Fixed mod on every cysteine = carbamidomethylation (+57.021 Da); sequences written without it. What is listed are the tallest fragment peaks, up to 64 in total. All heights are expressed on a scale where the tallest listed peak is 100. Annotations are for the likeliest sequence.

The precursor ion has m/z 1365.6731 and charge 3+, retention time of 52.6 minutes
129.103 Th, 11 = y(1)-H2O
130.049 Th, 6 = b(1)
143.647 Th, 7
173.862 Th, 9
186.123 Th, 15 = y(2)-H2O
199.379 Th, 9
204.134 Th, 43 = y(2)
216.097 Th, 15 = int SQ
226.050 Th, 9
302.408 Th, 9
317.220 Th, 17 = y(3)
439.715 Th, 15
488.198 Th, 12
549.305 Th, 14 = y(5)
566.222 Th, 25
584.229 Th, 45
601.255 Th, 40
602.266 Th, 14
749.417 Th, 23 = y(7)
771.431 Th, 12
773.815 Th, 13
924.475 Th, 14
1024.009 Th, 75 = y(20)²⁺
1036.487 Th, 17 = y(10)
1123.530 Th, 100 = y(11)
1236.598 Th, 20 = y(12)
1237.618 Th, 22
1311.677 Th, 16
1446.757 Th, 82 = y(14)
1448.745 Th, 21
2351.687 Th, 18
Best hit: (ac)-SEWRTFSNDKATKDPSRVGDSQNPLLSDGDLSTMIGK
Reliability: strong, 90%
Modifications: acetylation on the N-terminus; Monoisotopic mass: 4093.9651 Da; Precursor error: +7.9 ppm; Matched intensity: 59%; Bond coverage: 10 of 36; Observed mass: 4093.997 Da

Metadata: Source species: Homo sapiens. These are HCD spectra.